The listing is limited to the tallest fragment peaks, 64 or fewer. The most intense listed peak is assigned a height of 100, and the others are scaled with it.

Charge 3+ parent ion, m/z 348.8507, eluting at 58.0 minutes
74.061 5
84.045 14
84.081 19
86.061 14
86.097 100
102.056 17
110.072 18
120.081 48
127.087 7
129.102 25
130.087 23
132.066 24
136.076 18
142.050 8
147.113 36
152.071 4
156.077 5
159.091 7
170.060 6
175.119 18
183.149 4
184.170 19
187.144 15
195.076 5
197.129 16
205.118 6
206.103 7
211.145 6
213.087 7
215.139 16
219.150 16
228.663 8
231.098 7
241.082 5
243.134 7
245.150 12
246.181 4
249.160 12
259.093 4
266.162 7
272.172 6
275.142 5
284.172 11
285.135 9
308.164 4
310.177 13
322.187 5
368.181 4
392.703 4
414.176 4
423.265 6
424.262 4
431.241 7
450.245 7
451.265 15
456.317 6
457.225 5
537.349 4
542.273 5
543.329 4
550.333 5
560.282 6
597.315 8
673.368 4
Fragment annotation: y1^2+ 74.061, imm(E-H2O) 84.045, imm(K-NH3) 84.081, imm(L/I) 86.097, imm(E) 102.056, imm(H) 110.072, imm(F) 120.081, y1-H2O 129.102, y1-NH3 130.087, y1 147.113, a2 215.139, b2 243.134, y2-H2O 266.162, y2 284.172, y6-H2O^2+ 392.703, internal EFH 414.176, y3 431.241, y7-H2O^2+ 457.225, y4-H2O 542.273, y4 560.282, y5 673.368
Sequence: LEELEFHK - 99%
Mods: none | Formula: C48H73N11O15 | Monoisotopic mass: 1043.5288 Da | Intensity explained: 51% | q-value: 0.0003 | Protein match: RING-type domain-containing protein (CELE_T20F5.7, P91483) | Precursor neutral mass: 1043.530 Da | Residues whose order the peaks leave open: L1-E2

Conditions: The study's record names Caenorhabditis elegans and Homo sapiens. Enzyme used for proteolysis: trypsin. Fragmentation: HCD; instrument: Q Exactive HF.